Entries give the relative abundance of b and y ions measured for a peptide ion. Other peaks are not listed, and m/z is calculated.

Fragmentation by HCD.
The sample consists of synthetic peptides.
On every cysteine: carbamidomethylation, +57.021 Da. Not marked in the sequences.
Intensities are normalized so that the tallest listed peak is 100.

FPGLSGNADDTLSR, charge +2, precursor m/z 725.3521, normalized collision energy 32
651.818   100.0 (y13^2)
1035.470   85.0 (y10)
1205.576   49.0 (y12)
948.438   38.0 (y9)
302.150   30.0 (b3)
476.283   23.0 (y4)
591.310   18.0 (y5)
777.374   17.0 (y7)
245.128   15.0 (b2)
706.337   15.0 (y6)
1148.554   13.0 (y11)
891.417   11.0 (y8)
415.234   7.0 (b4)
175.119   5.0 (y1)
262.151   5.0 (y2)
1302.628   5.0 (y13)
375.235   3.0 (y3)
502.266   3.0 (b5)
1188.553   3.0 (b12)
673.330   2.0 (b7)
974.421   2.0 (b10)
518.239   1.0 (y10^2)
559.287   1.0 (b6)
574.781   1.0 (y11^2)
859.394   1.0 (b9)

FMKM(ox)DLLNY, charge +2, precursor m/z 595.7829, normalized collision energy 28
895.442   100.0 (b7)
296.124   95.0 (y2)
182.081   74.0 (y1)
782.358   74.0 (b6)
505.246   38.0 (b8^2)
1009.485   29.0 (b8)
669.273   28.0 (b5)
912.450   22.0 (y7)
448.224   15.0 (b7^2)
391.682   11.0 (b6^2)
1043.490   11.0 (y8)
409.208   10.0 (y3)
554.247   7.0 (b4)
784.355   4.0 (y6)
407.211   3.0 (b3)

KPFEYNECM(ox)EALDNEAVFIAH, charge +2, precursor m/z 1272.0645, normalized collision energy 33
156.077   100.0 (y1)
227.114   79.0 (y2)
487.266   36.0 (y4)
340.198   23.0 (y3)
943.882   15.0 (b15^2)
586.335   9.0 (y5)
665.329   9.0 (b5)
908.415   9.0 (b7)
226.155   8.0 (b2)
373.223   8.0 (b3)
502.266   7.0 (b4)
657.372   7.0 (y6)
979.401   7.0 (b16^2)
900.457   6.0 (y8)
708.284   5.0 (b11^2)
779.372   5.0 (b6)
822.339   4.0 (b13^2)
879.361   4.0 (b14^2)
1015.484   4.0 (y9)
1068.446   4.0 (b8)
672.765   3.0 (b10^2)
764.826   3.0 (b12^2)
786.414   2.0 (y7)
1028.935   2.0 (b17^2)
1128.568   2.0 (y10)
1199.605   2.0 (y11)
1215.481   2.0 (b9)
1344.524   2.0 (b10)
1415.561   2.0 (b11)

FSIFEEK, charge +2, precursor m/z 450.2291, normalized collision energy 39
276.155   100.0 (y2)
552.266   96.1 (y4)
147.113   66.2 (y1)
405.198   39.0 (y3)
235.108   32.5 (b2)
752.383   32.5 (y6)
665.350   26.0 (y5)
348.192   23.4 (b3)

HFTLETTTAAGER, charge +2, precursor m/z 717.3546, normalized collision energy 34
285.135   100.0 (b2)
1149.575   77.0 (y11)
1296.643   29.0 (y12)
806.400   23.0 (y8)
1048.527   22.0 (y10)
935.443   21.0 (y9)
175.119   12.0 (y1)
386.182   10.0 (b3)
705.353   9.0 (y7)
604.305   6.0 (y6)
503.257   4.0 (y5)
628.309   4.0 (b5)
361.183   3.0 (y3)
432.220   3.0 (y4)
499.266   3.0 (b4)

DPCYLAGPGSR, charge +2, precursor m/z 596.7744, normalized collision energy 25
544.284   100.0 (y6)
473.247   87.0 (y5)
657.368   85.0 (y7)
820.431   49.0 (y8)
373.118   42.0 (b3)
649.265   40.0 (b5)
720.302   38.0 (b6)
536.181   34.0 (b4)
539.261   29.0 (y10^2)
490.735   24.0 (y9^2)
416.225   22.0 (y4)
980.462   22.0 (y9)
777.324   11.0 (b7)
213.087   8.0 (b2)
175.119   3.0 (y1)

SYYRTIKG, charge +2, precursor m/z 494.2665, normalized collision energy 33
737.430   100.0 (y6)
784.399   82.0 (b6)
204.134   53.0 (y2)
671.315   50.0 (b5)
251.103   21.0 (b2)
570.267   15.0 (b4)
574.367   15.0 (y5)
450.751   9.0 (y7^2)
900.494   8.0 (y7)
369.219   7.0 (y6^2)
456.751   3.0 (b7^2)

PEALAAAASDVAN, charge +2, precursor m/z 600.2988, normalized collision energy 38
133.061   100.0 (y1)
298.140   68.0 (b3)
624.335   59.0 (b7)
553.298   53.0 (b6)
204.098   41.0 (y2)
411.224   36.0 (b4)
227.103   31.0 (b2)
482.261   31.0 (b5)
897.431   28.0 (b10)
695.372   14.0 (b8)
782.404   4.0 (b9)
303.166   3.0 (y3)

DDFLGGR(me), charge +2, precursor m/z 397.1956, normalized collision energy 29
303.178   100.0 (y3)
416.262   72.0 (y4)
563.330   34.0 (y5)
231.061   24.0 (b2)
189.135   12.0 (y1)
378.130   7.0 (b3)
246.156   4.0 (y2)
678.357   2.0 (y6)
282.169   1.0 (y5^2)

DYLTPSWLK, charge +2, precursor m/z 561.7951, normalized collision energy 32
630.361   100.0 (y5)
279.098   83.0 (b2)
731.409   73.0 (y6)
844.493   52.0 (y7)
147.113   24.0 (y1)
392.182   14.0 (b3)
260.197   11.0 (y2)
533.308   11.0 (y4)
446.276   10.0 (y3)
493.229   9.0 (b4)
315.684   7.0 (y5^2)

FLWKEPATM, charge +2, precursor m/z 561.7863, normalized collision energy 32
862.413   100.0 (y7)
150.058   93.0 (y1)
419.196   88.0 (y4)
251.106   84.0 (y2)
261.160   51.0 (b2)
704.377   40.0 (b5)
676.333   35.0 (y6)
872.466   28.0 (b7)
548.238   20.0 (y5)
973.514   13.0 (b8)
447.239   12.0 (b3)
575.334   8.0 (b4)
322.143   6.0 (y3)
801.429   6.0 (b6)
975.497   5.0 (y8)

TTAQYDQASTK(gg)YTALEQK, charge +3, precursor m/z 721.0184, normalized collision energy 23
979.976   100.0 (y16^2)
880.429   54.0 (y14^2)
203.103   35.0 (b2)
944.458   29.0 (y15^2)
798.897   22.0 (y13^2)
852.446   21.0 (y7)
689.383   17.0 (y6)
598.320   12.0 (y9^2)
402.198   10.0 (b4)
588.335   10.0 (y5)
641.836   10.0 (y10^2)
547.796   8.0 (y8^2)
275.171   7.0 (y2)
517.298   7.0 (y4)
677.354   7.0 (y11^2)
404.214   6.0 (y3)
741.383   6.0 (y12^2)
1282.664   6.0 (y10)
879.384   5.0 (b8)
1030.500   5.0 (y17^2)
1094.584   4.0 (y8)
147.113   3.0 (y1)
274.140   3.0 (b3)
565.262   3.0 (b5)
655.305   3.0 (b11^2)
680.289   3.0 (b6)
966.416   3.0 (b9)
1195.632   3.0 (y9)
787.360   2.0 (b13^2)
808.347   2.0 (b7)
1353.701   2.0 (y11)
736.836   1.0 (b12^2)
822.879   1.0 (b14^2)
1067.464   1.0 (b10)